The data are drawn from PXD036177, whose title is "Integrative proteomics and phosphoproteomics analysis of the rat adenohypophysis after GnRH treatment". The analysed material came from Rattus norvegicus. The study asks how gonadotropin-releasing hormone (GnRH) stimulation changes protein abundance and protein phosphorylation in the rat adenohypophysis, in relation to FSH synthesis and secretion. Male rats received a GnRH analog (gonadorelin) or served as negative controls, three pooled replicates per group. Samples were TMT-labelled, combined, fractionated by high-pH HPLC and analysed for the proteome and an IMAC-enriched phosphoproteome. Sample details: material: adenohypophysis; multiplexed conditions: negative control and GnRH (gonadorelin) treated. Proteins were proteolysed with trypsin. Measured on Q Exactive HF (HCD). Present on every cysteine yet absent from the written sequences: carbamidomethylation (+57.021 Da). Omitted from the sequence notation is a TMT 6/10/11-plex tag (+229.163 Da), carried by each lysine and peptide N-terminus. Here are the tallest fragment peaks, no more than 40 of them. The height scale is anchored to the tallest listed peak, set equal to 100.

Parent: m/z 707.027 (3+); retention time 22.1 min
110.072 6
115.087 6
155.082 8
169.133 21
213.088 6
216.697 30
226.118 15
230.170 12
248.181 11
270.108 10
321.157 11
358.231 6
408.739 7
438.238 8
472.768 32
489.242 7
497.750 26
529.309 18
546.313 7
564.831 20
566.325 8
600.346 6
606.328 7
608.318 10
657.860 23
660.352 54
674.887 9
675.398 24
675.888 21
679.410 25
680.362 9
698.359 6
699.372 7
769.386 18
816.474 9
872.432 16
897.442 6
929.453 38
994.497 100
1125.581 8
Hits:
1. QTSNPN[Deamidated]GPVPQYQTTTR [98%]
Elemental formula: C87[13C]4H144N25[15N]O32
Monoisotopic mass: 2118.0545 Da
Share of listed intensity explained: 51%
Backbone bonds with an ion: 9 of 16
Protein: Plakophilin 4 (Pkp4, F1M2K6)
Organism: Rattus norvegicus
Precursor neutral mass: 2118.059 Da
Residues the ladder does not order: T2-S3, P5-N6, P8-V9, Q13-R17
Annotated peaks:
606.33	y5
769.39	y6
897.44	y7
994.50	y8
497.75	y8^2+
358.23	b1
546.31	b3
660.35	b4
872.43	b6
929.45	b7
1125.58	b9
489.24	y8-17^2+
155.08	internal GP
213.09	internal PN[Deamidated]
226.12	internal PQ
270.11	internal PN[Deamidated]G
230.17	whole tag